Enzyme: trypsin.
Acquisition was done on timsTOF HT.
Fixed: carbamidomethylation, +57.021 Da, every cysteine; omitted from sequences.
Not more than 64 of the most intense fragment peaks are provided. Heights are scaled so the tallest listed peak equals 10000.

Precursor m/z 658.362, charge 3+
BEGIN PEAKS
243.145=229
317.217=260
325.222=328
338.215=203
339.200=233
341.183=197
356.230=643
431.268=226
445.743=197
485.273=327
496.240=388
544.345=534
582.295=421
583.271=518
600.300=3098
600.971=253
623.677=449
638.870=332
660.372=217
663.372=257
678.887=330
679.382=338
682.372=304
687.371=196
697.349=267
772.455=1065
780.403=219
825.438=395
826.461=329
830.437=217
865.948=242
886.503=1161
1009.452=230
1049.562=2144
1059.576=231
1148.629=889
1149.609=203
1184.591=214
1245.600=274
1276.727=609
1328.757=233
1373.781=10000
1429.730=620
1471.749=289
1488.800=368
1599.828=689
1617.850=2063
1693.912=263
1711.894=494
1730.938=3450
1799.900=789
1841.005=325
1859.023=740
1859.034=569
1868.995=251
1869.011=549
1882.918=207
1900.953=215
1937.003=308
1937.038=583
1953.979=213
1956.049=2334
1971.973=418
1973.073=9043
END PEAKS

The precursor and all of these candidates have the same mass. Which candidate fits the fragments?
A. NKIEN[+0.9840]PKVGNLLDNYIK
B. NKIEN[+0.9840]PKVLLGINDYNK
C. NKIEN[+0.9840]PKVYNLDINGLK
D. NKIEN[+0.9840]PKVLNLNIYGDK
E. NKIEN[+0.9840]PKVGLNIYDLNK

Selected: C, NKIEN[+0.9840]PKVYNLDINGLK. b and y ions with a match: 15 for A, 15 for B, 21 for C, 15 for D and 16 for E.

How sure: 0.99
Peaks accounted for:
  1373.781 y12
  1973.073 prec
  1730.938 y15
  600.300 b5
  1049.562 y9
  1617.850 y14
  886.503 y8
  772.455 y7
  1148.629 y10
  1859.023 y16
  1599.828 y14-H2O
  356.230 b3
  1429.730 b12
  1276.727 y11
  544.345 y5
  583.271 b5-NH3
  582.295 b5-H2O
  825.438 b7
  1488.800 y13
  638.870 y11 2+
  678.887 y12-NH3 2+
  325.222 internal PKV
  485.273 b4
  1841.005 y16-H2O
  697.349 b6
  317.217 y3
  339.200 b3-NH3
  243.145 b2
  431.268 y4
  1184.591 b10-NH3
  338.215 b3-H2O
  341.183 internal N[+0.9840]PK